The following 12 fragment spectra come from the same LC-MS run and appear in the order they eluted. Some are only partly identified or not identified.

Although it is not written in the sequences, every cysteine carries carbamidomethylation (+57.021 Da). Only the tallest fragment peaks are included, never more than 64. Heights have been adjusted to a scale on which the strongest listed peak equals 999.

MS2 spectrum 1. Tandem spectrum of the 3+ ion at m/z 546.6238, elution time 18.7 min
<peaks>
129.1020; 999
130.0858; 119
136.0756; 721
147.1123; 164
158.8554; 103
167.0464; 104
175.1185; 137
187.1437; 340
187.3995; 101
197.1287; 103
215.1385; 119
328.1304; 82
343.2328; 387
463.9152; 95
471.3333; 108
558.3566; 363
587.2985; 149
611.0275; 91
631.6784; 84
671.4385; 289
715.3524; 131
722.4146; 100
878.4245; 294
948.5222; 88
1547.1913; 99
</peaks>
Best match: MKETAENYLSKPVK 90%
Chemical formula: C72H120N18O23S; Precursor error: +0.1 ppm
Fragment matches: y1-H2O at 129.1020, y1-NH3 at 130.0858, Imm-Y at 136.0756, y1 at 147.1123, int(PV) at 197.1287, y3 at 343.2328, y4 at 471.3333, y5 at 558.3566, y6 at 671.4385

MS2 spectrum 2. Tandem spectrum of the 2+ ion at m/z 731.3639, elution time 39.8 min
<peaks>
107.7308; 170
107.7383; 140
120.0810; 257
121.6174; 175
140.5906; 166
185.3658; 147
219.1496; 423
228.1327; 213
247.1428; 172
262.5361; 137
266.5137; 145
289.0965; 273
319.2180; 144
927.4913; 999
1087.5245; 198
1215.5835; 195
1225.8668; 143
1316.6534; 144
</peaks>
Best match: FVQCPEGELQVR 90%
Chemical formula: C63H100N18O20S; Precursor error: +3.5 ppm
Fragment matches: Imm-F at 120.0810, a2 at 219.1496, int(VQ) at 228.1327, b2 at 247.1428, int(QC) at 289.0965, y8 at 927.4913, y9 at 1087.5245, y10 at 1215.5835

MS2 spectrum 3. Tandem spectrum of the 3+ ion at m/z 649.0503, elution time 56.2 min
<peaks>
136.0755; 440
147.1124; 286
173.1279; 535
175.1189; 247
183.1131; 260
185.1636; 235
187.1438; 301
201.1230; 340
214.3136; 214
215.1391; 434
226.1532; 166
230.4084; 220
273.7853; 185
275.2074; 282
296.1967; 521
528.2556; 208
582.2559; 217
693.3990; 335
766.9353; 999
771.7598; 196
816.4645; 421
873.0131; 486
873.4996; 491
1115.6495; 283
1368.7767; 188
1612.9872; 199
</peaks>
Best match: VTLVFGNVKEEDILLKK 90%
Chemical formula: C90H153N21O26; Precursor error: -0.3 ppm
Fragment matches: y1 at 147.1124, a2 at 173.1279, b2-H2O at 183.1131, int(TL-CO) at 187.1438, b2 at 201.1230, int(TL) at 215.1391, y2 at 275.2074, b3-H2O at 296.1967, y12(2+) at 693.3990, y13(2+) at 766.9353, y14(2+) at 816.4645, y15(2+) at 873.0131, y12-NH3 at 1368.7767

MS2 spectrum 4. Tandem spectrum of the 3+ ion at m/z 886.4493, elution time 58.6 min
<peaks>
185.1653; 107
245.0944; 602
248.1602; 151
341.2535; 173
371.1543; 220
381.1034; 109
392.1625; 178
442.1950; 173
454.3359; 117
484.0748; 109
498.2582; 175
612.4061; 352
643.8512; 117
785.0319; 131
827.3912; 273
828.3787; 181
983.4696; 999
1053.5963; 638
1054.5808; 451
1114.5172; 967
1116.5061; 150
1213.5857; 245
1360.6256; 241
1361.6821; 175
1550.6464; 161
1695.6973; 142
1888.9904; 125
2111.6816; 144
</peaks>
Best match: KVIISAPSADAPM(ox)FVMGVNNTSYTK 90%
Chemical formula: C117H189N29O37S2; Precursor error: +0.8 ppm
Fragment matches: int(PM(ox)) at 245.0944, y2 at 248.1602, b3 at 341.2535, int(PSAD) at 371.1543, int(PM(ox)F) at 392.1625, int(PSADA) at 442.1950, b4 at 454.3359, y4 at 498.2582, b6 at 612.4061, y7 at 827.3912, y9 at 983.4696, b11 at 1053.5963, y10 at 1114.5172, y11 at 1213.5857

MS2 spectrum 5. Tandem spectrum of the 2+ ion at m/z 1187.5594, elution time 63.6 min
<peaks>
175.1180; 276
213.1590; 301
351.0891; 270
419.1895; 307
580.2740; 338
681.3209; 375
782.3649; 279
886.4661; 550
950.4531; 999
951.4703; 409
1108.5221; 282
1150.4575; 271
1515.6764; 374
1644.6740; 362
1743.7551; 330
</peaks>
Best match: VLFDGVVEYEDGTPATTSQM(ox)AK 90%
Chemical formula: C103H160N24O38S; Precursor error: -0.2 ppm
Fragment matches: b2 at 213.1590, int(FDGV) at 419.1895, y5 at 580.2740, y6 at 681.3209, y7 at 782.3649, y9 at 950.4531, y11 at 1108.5221, y14 at 1515.6764, y15 at 1644.6740, y16 at 1743.7551

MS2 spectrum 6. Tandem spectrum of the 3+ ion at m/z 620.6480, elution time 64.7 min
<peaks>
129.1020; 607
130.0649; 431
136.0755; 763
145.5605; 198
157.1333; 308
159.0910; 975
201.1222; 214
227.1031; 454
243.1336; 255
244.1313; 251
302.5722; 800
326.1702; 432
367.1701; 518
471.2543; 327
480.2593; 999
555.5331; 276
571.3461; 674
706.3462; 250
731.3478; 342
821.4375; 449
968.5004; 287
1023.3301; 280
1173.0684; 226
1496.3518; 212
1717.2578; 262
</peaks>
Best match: TGAHIPEWFSYPEVVK 90%
Chemical formula: C89H126N20O24; Precursor error: -1.7 ppm
Fragment matches: y1-H2O at 129.1020, Imm-Y at 136.0755, Imm-W at 159.0910, int(PE) at 227.1031, int(PEV) at 326.1702, b4 at 367.1701, b5 at 480.2593, y5 at 571.3461, b7 at 706.3462, y7 at 821.4375, y8 at 968.5004

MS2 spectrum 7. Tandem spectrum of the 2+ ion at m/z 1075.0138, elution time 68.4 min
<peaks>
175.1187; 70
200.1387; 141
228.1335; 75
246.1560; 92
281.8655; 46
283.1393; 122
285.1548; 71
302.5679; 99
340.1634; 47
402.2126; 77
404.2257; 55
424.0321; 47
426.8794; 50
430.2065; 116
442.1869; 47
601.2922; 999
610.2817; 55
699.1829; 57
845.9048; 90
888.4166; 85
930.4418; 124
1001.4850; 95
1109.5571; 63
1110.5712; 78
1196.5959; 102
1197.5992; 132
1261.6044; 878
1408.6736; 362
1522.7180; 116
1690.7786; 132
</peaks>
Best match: SSLGNPANFPYATIDPEEAR 90%
Chemical formula: C94H141N25O33; Precursor error: +0.3 ppm
Fragment matches: y1 at 175.1187, y2 at 246.1560, int(NPA) at 283.1393, int(LGN) at 285.1548, int(GNPA) at 340.1634, int(PANF) at 430.2065, b5-NH3 at 442.1869, y5 at 601.2922, b7-NH3 at 610.2817, y15(2+) at 845.9048, b9 at 888.4166, y8 at 930.4418, y9 at 1001.4850, y11 at 1261.6044, y12 at 1408.6736, y13 at 1522.7180

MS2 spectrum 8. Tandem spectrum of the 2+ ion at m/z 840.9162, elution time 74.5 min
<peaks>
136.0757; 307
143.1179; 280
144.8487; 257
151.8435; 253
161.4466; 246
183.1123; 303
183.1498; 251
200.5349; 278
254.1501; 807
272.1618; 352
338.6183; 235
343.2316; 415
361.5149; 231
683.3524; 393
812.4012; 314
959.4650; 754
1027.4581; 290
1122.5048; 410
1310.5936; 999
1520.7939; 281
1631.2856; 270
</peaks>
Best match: ISAVSTYFETFPYR 90%
Chemical formula: C80H113N17O23; Precursor error: -1.0 ppm
Fragment matches: Imm-Y at 136.0757, b2-H2O at 183.1123, b3-H2O at 254.1501, b3 at 272.1618, y5 at 683.3524, y6 at 812.4012, y7 at 959.4650, y8 at 1122.5048, y10 at 1310.5936

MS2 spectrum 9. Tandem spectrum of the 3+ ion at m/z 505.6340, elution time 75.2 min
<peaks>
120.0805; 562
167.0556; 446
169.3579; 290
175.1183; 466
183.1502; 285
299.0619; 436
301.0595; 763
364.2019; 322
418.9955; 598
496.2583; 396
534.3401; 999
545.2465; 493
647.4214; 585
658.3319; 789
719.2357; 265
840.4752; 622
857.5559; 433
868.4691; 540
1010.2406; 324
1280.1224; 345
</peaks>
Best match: LRDCLPLIVFIR 90%
Chemical formula: C70H119N19O16S; Precursor error: -0.1 ppm
Fragment matches: Imm-F at 120.0805, y1 at 175.1183, y4 at 534.3401, b4 at 545.2465, y5 at 647.4214, b5 at 658.3319, a7 at 840.4752, y7 at 857.5559, b7 at 868.4691

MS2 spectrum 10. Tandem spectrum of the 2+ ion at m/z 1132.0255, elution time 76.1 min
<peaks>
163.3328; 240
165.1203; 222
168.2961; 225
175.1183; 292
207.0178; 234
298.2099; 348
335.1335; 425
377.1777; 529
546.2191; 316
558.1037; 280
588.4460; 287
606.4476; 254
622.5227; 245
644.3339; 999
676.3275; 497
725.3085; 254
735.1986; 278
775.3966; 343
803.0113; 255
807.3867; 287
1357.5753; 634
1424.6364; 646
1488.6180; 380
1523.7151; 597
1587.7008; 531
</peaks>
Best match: DLYGNIVMSGGTTM(ox)YPGISDR 65% / DLYGNIVM(ox)SGGTTMYPGISDR 25%
Localization is not certain.
Fragment matches for the leading candidate: y1 at 175.1183, int(YGN) at 335.1335, y3 at 377.1777, b5-NH3 at 546.2191, y6 at 644.3339, b6 at 676.3275, b7 at 775.3966, y7 at 807.3867, y14-CH4SO at 1424.6364, y15-CH4SO at 1523.7151, y15 at 1587.7008

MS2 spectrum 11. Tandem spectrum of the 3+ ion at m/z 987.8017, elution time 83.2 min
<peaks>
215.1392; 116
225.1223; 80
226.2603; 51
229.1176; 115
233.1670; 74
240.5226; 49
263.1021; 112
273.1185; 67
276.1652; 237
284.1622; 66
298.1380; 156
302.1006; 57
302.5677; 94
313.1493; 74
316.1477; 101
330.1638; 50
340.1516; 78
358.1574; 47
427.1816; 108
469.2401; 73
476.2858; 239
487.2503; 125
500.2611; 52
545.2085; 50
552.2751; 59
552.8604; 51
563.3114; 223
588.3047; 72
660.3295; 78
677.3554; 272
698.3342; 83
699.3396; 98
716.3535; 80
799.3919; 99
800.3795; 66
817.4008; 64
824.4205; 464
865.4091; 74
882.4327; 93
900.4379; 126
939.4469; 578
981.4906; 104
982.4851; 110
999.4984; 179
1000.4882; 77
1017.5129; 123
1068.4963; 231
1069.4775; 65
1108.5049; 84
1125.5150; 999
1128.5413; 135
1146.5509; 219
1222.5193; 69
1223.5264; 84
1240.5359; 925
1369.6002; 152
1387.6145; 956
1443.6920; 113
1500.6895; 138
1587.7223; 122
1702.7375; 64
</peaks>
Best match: TLSNATQTTVEIDSLFDGEDFNSSITR 99%
Chemical formula: C125H197N33O50; Precursor error: -1.8 ppm
Fragment matches: b2 at 215.1392, int(VE) at 229.1176, int(FD) at 263.1021, int(SNA) at 273.1185, y2 at 276.1652, b3-H2O at 284.1622, int(IDS-H2O) at 298.1380, int(IDS) at 316.1477, int(TVE) at 330.1638, int(EID-H2O) at 340.1516, int(EID) at 358.1574, b5-H2O at 469.2401, y4 at 476.2858, b5 at 487.2503, y5 at 563.3114, b6 at 588.3047, y6-NH3 at 660.3295, y6 at 677.3554, b7-H2O at 698.3342, b7 at 716.3535, b8-H2O at 799.3919, b8-NH3 at 800.3795, b8 at 817.4008, y7 at 824.4205, b9-H2O at 900.4379, y8 at 939.4469, b10-H2O at 999.4984, b10-NH3 at 1000.4882, b10 at 1017.5129, y9 at 1068.4963, y10 at 1125.5150, b11-H2O at 1128.5413, b11 at 1146.5509, y11-H2O at 1222.5193, y11-NH3 at 1223.5264, y11 at 1240.5359, y12-H2O at 1369.6002, y12 at 1387.6145, b14-H2O at 1443.6920, y13 at 1500.6895, y14 at 1587.7223, y15 at 1702.7375

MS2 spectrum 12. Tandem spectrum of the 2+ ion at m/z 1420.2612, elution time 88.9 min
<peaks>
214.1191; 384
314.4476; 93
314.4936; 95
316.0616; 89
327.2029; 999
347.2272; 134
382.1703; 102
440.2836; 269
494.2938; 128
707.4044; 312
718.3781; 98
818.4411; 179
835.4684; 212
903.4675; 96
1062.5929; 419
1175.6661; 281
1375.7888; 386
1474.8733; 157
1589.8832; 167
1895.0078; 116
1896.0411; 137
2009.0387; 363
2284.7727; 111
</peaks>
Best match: NVLIYDLGGGTFDVSLLNIQGGVFTVK 99%
Chemical formula: C131H207N31O39; Precursor error: -3.1 ppm
Fragment matches: b2 at 214.1191, b3 at 327.2029, y3 at 347.2272, b4 at 440.2836, y4 at 494.2938, y7 at 707.4044, b6 at 718.3781, y8-NH3 at 818.4411, y8 at 835.4684, y10 at 1062.5929, y11 at 1175.6661, y13 at 1375.7888, y14 at 1474.8733, y15 at 1589.8832, y18 at 1895.0078, y20 at 2009.0387

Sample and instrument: Organism(s): Aspergillus brasiliensis CBS 101740. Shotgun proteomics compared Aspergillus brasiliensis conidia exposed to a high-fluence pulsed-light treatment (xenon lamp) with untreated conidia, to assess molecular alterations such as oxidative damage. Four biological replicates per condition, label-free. Proteins briefly migrated in SDS-PAGE, excised as a single band, cysteines alkylated, trypsin digested; label-free LC-MS/MS on a Q Exactive HF. Sample conditions: strain: CBS 101740; material: conidia; treatment: pulsed light; dose: 1.24 J/cm2. Protease used: trypsin. The instrument used was Q Exactive HF.